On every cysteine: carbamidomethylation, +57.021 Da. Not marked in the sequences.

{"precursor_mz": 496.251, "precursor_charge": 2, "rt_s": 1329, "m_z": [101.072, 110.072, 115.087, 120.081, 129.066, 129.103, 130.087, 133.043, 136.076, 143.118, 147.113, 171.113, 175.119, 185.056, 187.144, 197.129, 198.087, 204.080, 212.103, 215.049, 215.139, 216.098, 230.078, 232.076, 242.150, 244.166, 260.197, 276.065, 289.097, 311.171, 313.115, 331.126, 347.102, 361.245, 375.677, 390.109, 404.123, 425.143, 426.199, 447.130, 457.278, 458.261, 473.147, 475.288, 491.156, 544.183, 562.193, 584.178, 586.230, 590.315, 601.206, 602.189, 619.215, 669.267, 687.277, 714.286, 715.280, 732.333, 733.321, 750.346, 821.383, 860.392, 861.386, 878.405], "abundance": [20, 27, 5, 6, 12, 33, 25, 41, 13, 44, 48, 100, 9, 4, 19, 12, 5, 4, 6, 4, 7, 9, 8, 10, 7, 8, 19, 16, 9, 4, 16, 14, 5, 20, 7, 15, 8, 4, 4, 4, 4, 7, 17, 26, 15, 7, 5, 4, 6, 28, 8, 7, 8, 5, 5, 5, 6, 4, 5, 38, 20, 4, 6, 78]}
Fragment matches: [(147.113, "y1"), (260.197, "y2"), (361.245, "y3"), (475.288, "y4"), (590.315, "y5"), (750.346, "y6"), (375.677, "y6(2+)"), (821.383, "y7"), (878.405, "y8"), (171.113, "b2"), (242.150, "b3"), (129.103, "y1-18"), (130.087, "y1-17"), (457.278, "y4-18"), (458.261, "y4-17"), (732.333, "y6-18"), (733.321, "y6-17"), (860.392, "y8-18"), (861.386, "y8-17"), (714.286, "b7-18"), (715.280, "b7-17"), (143.118, "a2"), (101.072, "GA-28 internal"), (129.066, "GA internal"), (187.144, "TL-28 internal"), (197.129, "TL-18 internal"), (198.087, "NT-18 internal"), (204.080, "AC-28 internal"), (215.139, "TL internal"), (216.098, "NT internal"), (230.078, "DN internal"), (232.076, "AC internal"), (276.065, "CD internal"), (289.097, "GAC internal"), (313.115, "DNT-18 internal"), (331.126, "DNT internal"), (347.102, "ACD internal"), (390.109, "CDN internal"), (404.123, "GACD internal"), (491.156, "CDNT internal"), (133.043, "imm C(cam)")]
Sequence: LGACDNTLK (confidence 0.99)
Modified residues: only the fixed ones
Elemental formula: C40H70N12O15S
Theoretical neutral mass: 990.4804 Da
Explained intensity: 82%
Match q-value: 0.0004

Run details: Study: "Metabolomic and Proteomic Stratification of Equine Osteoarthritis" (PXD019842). The sample comes from Equus caballus. Synovial fluid from horses with varying osteoarthritis severity was analysed by label-free proteomics, both native and after ProteoMiner depletion. The study aims to find protein markers that stratify osteoarthritis severity. Synovial fluid treated with hyaluronidase and filtered; native or ProteoMiner-depleted; trypsin (plus Lys-C for depleted) digestion; nanoLC Q Exactive, 60, 90 or 120 min gradients. Recorded for this sample: material: synovial fluid; extract: native (no depletion). The enzyme used for digestion was trypsin. Instrument: Q Exactive.